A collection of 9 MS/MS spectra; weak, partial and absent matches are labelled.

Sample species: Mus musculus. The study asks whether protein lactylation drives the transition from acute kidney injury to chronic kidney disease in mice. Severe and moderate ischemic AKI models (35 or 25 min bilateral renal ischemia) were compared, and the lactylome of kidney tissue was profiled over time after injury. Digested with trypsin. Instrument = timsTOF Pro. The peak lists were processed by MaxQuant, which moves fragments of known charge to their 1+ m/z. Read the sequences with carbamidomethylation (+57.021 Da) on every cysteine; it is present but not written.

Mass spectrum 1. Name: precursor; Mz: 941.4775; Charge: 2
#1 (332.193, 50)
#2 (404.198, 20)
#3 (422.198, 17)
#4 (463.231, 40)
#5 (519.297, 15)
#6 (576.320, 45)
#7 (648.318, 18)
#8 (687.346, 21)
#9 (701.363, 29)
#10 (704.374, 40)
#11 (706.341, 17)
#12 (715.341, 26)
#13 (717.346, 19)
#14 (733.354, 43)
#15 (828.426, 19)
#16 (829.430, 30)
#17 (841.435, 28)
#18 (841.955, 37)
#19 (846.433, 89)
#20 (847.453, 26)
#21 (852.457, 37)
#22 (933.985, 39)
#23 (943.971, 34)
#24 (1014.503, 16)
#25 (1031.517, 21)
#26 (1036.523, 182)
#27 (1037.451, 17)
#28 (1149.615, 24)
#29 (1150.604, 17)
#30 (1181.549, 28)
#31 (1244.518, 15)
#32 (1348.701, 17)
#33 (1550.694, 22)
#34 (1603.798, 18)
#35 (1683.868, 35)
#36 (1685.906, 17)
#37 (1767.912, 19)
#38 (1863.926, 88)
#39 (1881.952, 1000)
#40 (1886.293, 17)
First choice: EAFGQK(+72.02)IGQFQLMQGK [very likely, 90%]
Annotation:
#1 (332.193, 50) y3
#2 (404.198, 20) n/a
#3 (422.198, 17) n/a
#4 (463.231, 40) y4
#5 (519.297, 15) n/a
#6 (576.320, 45) y5
#7 (648.318, 18) n/a
#8 (687.346, 21) y6-NH3
#9 (701.363, 29) b12-H2O++
#10 (704.374, 40) y6
#11 (706.341, 17) n/a
#12 (715.341, 26) b6-H2O
#13 (717.346, 19) n/a
#14 (733.354, 43) b6
#15 (828.426, 19) b7-H2O
#16 (829.430, 30) n/a
#17 (841.435, 28) y14++
#18 (841.955, 37) n/a
#19 (846.433, 89) b7
#20 (847.453, 26) n/a
#21 (852.457, 37) n/a
#22 (933.985, 39) n/a
#23 (943.971, 34) n/a
#24 (1014.503, 16) b9-NH3
#25 (1031.517, 21) b9
#26 (1036.523, 182) y9
#27 (1037.451, 17) n/a
#28 (1149.615, 24) y10
#29 (1150.604, 17) n/a
#30 (1181.549, 28) n/a
#31 (1244.518, 15) n/a
#32 (1348.701, 17) n/a
#33 (1550.694, 22) n/a
#34 (1603.798, 18) n/a
#35 (1683.868, 35) n/a
#36 (1685.906, 17) n/a
#37 (1767.912, 19) n/a
#38 (1863.926, 88) n/a
#39 (1881.952, 1000) p
#40 (1886.293, 17) n/a

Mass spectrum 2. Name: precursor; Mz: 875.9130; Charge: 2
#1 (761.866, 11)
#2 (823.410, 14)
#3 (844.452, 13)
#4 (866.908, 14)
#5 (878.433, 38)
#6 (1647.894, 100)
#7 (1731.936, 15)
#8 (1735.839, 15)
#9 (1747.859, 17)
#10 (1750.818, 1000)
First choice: no peptide assigned

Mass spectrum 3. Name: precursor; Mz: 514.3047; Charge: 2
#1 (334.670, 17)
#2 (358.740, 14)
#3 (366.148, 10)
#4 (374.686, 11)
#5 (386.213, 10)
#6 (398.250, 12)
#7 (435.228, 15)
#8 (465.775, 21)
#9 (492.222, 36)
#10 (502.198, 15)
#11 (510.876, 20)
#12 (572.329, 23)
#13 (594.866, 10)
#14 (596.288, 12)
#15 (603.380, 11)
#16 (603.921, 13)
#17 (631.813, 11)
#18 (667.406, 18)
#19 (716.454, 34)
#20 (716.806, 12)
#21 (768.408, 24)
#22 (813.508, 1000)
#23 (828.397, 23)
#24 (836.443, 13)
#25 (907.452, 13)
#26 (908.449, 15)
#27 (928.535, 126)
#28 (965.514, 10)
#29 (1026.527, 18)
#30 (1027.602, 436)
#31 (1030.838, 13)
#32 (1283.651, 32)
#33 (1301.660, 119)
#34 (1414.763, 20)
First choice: VDPK(+86.04)ELIK [likely, 75%] or VDPKELIK(+86.04) [long shot, 15%]
Same sequence; the site is what is uncertain.
Annotation for the leading candidate:
#1 (334.670, 17) n/a
#2 (358.740, 14) n/a
#3 (366.148, 10) n/a
#4 (374.686, 11) n/a
#5 (386.213, 10) n/a
#6 (398.250, 12) y6-H2O++
#7 (435.228, 15) n/a
#8 (465.775, 21) n/a
#9 (492.222, 36) n/a
#10 (502.198, 15) n/a
#11 (510.876, 20) n/a
#12 (572.329, 23) n/a
#13 (594.866, 10) n/a
#14 (596.288, 12) n/a
#15 (603.380, 11) n/a
#16 (603.921, 13) n/a
#17 (631.813, 11) n/a
#18 (667.406, 18) internal-PK(+86.04)ELI
#19 (716.454, 34) y5
#20 (716.806, 12) n/a
#21 (768.408, 24) b6
#22 (813.508, 1000) y6
#23 (828.397, 23) n/a
#24 (836.443, 13) n/a
#25 (907.452, 13) n/a
#26 (908.449, 15) n/a
#27 (928.535, 126) y7
#28 (965.514, 10) n/a
#29 (1026.527, 18) n/a
#30 (1027.602, 436) p
#31 (1030.838, 13) n/a
#32 (1283.651, 32) n/a
#33 (1301.660, 119) n/a
#34 (1414.763, 20) n/a

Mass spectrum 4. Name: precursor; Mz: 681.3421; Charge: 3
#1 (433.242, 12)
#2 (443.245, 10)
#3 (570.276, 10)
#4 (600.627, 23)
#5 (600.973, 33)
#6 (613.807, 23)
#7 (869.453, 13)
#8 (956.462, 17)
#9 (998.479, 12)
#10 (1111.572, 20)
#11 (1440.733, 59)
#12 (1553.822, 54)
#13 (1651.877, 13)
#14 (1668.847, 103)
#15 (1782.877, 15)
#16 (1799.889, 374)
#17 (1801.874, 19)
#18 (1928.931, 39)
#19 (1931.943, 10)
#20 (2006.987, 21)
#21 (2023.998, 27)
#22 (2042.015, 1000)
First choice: LEMDLK(+86.04)DLEAHIDTANK [very likely, 90%]
Annotation:
#1 (433.242, 12) y4
#2 (443.245, 10) n/a
#3 (570.276, 10) n/a
#4 (600.627, 23) n/a
#5 (600.973, 33) n/a
#6 (613.807, 23) y11++
#7 (869.453, 13) y8
#8 (956.462, 17) y16-NH3++
#9 (998.479, 12) n/a
#10 (1111.572, 20) y10
#11 (1440.733, 59) y12
#12 (1553.822, 54) y13
#13 (1651.877, 13) n/a
#14 (1668.847, 103) y14
#15 (1782.877, 15) y15-NH3
#16 (1799.889, 374) y15
#17 (1801.874, 19) n/a
#18 (1928.931, 39) y16
#19 (1931.943, 10) n/a
#20 (2006.987, 21) n/a
#21 (2023.998, 27) n/a
#22 (2042.015, 1000) p

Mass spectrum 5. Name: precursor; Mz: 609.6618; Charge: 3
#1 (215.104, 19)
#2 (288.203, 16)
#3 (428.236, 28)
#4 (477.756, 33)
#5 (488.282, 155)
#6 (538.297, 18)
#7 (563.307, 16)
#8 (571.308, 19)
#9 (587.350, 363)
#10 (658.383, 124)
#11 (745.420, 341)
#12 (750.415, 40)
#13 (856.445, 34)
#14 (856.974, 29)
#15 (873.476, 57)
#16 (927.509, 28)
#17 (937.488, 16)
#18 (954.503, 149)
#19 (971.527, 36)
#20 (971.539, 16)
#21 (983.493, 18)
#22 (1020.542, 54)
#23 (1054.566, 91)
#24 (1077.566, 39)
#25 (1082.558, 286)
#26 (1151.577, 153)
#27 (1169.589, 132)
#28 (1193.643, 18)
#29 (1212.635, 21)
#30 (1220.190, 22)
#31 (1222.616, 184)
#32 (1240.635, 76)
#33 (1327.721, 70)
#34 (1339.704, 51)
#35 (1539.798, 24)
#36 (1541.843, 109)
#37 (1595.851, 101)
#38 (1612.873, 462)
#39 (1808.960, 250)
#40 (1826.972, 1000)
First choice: DVAK(+86.04)HLGFQSAVEALR [very likely, 90%]
Annotation:
#1 (215.104, 19) b2
#2 (288.203, 16) y2
#3 (428.236, 28) y8-H2O++
#4 (477.756, 33) b8++
#5 (488.282, 155) y4
#6 (538.297, 18) y14+++
#7 (563.307, 16) n/a
#8 (571.308, 19) n/a
#9 (587.350, 363) y5
#10 (658.383, 124) y6
#11 (745.420, 341) y7
#12 (750.415, 40) b6
#13 (856.445, 34) y8-NH3
#14 (856.974, 29) n/a
#15 (873.476, 57) y8
#16 (927.509, 28) n/a
#17 (937.488, 16) b8-NH3
#18 (954.503, 149) b8
#19 (971.527, 36) n/a
#20 (971.539, 16) n/a
#21 (983.493, 18) n/a
#22 (1020.542, 54) y9
#23 (1054.566, 91) a9
#24 (1077.566, 39) y10
#25 (1082.558, 286) b9
#26 (1151.577, 153) b10-H2O
#27 (1169.589, 132) b10
#28 (1193.643, 18) n/a
#29 (1212.635, 21) a11
#30 (1220.190, 22) n/a
#31 (1222.616, 184) b11-H2O
#32 (1240.635, 76) b11
#33 (1327.721, 70) y12
#34 (1339.704, 51) b12
#35 (1539.798, 24) b14
#36 (1541.843, 109) y13
#37 (1595.851, 101) y14-NH3
#38 (1612.873, 462) y14
#39 (1808.960, 250) n/a
#40 (1826.972, 1000) p

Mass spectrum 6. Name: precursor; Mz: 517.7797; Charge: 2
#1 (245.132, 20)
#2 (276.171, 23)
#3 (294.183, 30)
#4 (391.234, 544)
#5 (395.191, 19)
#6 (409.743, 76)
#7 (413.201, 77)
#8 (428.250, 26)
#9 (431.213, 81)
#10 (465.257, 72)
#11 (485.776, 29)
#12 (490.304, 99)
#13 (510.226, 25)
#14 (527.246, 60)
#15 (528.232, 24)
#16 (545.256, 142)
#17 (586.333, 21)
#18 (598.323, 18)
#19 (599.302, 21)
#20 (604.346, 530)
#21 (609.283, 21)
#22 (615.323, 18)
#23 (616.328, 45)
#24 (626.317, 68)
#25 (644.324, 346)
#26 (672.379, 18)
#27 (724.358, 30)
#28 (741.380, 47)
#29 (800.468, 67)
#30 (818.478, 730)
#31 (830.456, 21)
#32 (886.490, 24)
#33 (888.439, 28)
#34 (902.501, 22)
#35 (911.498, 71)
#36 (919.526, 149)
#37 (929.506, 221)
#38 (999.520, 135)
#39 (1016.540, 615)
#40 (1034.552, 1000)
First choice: DTK(+86.04)NVPFK [very likely, 90%]
Annotation:
#1 (245.132, 20) n/a
#2 (276.171, 23) y2-H2O
#3 (294.183, 30) y2
#4 (391.234, 544) y3
#5 (395.191, 19) n/a
#6 (409.743, 76) y6++
#7 (413.201, 77) b3-H2O
#8 (428.250, 26) internal-K(+86.04)NV
#9 (431.213, 81) b3
#10 (465.257, 72) n/a
#11 (485.776, 29) n/a
#12 (490.304, 99) y4
#13 (510.226, 25) n/a
#14 (527.246, 60) b4-H2O
#15 (528.232, 24) b4-NH3
#16 (545.256, 142) b4
#17 (586.333, 21) n/a
#18 (598.323, 18) n/a
#19 (599.302, 21) n/a
#20 (604.346, 530) y5
#21 (609.283, 21) n/a
#22 (615.323, 18) n/a
#23 (616.328, 45) a5
#24 (626.317, 68) b5-H2O
#25 (644.324, 346) b5
#26 (672.379, 18) n/a
#27 (724.358, 30) b6-NH3
#28 (741.380, 47) b6
#29 (800.468, 67) n/a
#30 (818.478, 730) y6
#31 (830.456, 21) n/a
#32 (886.490, 24) n/a
#33 (888.439, 28) b7
#34 (902.501, 22) y7-NH3
#35 (911.498, 71) n/a
#36 (919.526, 149) y7
#37 (929.506, 221) n/a
#38 (999.520, 135) n/a
#39 (1016.540, 615) n/a
#40 (1034.552, 1000) p

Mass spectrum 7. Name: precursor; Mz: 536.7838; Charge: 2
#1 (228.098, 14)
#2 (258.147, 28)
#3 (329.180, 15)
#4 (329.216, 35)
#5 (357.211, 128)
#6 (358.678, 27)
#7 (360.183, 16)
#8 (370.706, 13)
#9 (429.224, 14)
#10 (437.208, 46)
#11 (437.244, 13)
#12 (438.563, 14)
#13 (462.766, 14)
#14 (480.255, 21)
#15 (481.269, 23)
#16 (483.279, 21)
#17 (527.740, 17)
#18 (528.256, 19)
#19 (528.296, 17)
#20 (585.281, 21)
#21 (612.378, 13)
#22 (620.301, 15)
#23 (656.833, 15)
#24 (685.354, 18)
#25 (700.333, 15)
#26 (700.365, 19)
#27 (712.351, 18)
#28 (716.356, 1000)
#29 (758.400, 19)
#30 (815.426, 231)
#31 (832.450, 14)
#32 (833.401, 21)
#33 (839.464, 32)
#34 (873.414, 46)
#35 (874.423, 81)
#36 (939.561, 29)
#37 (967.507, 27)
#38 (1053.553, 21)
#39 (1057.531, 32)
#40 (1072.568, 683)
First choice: unassigned

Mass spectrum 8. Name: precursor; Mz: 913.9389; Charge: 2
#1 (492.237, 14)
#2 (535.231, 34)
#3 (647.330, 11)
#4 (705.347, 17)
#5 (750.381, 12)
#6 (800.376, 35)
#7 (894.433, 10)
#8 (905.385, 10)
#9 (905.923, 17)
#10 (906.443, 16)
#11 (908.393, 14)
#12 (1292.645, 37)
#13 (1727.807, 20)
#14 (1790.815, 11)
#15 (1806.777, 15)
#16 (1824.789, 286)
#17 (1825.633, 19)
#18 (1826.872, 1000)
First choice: VQFCPFEK(+86.04)NVESTR [toss-up, 40%] or none of these [toss-up, 60%]
Annotation:
#1 (492.237, 14) y4
#2 (535.231, 34) b4
#3 (647.330, 11) n/a
#4 (705.347, 17) y6
#5 (750.381, 12) n/a
#6 (800.376, 35) y12++
#7 (894.433, 10) n/a
#8 (905.385, 10) n/a
#9 (905.923, 17) n/a
#10 (906.443, 16) n/a
#11 (908.393, 14) b7
#12 (1292.645, 37) y10
#13 (1727.807, 20) y13
#14 (1790.815, 11) n/a
#15 (1806.777, 15) n/a
#16 (1824.789, 286) n/a
#17 (1825.633, 19) n/a
#18 (1826.872, 1000) p

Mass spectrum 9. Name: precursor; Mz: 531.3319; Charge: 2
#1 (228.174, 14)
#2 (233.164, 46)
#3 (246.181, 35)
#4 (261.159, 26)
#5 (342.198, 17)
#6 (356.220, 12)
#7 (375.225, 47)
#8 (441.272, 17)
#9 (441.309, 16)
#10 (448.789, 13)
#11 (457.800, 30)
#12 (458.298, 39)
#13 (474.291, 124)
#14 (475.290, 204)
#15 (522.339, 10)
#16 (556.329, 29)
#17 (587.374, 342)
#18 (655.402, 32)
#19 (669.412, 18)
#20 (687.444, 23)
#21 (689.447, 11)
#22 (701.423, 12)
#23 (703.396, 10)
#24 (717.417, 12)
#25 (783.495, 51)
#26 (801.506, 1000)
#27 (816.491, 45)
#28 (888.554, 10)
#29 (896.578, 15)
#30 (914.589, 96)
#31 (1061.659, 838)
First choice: FIK(+86.04)IVEVK [very likely, 90%]
Annotation:
#1 (228.174, 14) n/a
#2 (233.164, 46) a2
#3 (246.181, 35) y2
#4 (261.159, 26) b2
#5 (342.198, 17) n/a
#6 (356.220, 12) n/a
#7 (375.225, 47) y3
#8 (441.272, 17) internal-IVEV
#9 (441.309, 16) internal-IK(+86.04)I
#10 (448.789, 13) y7-H2O++
#11 (457.800, 30) y7++
#12 (458.298, 39) n/a
#13 (474.291, 124) y4
#14 (475.290, 204) b3
#15 (522.339, 10) n/a
#16 (556.329, 29) internal-K(+86.04)IVE
#17 (587.374, 342) y5
#18 (655.402, 32) n/a
#19 (669.412, 18) n/a
#20 (687.444, 23) b5
#21 (689.447, 11) n/a
#22 (701.423, 12) n/a
#23 (703.396, 10) n/a
#24 (717.417, 12) n/a
#25 (783.495, 51) y6-H2O
#26 (801.506, 1000) y6
#27 (816.491, 45) b6
#28 (888.554, 10) n/a
#29 (896.578, 15) y7-H2O
#30 (914.589, 96) y7
#31 (1061.659, 838) p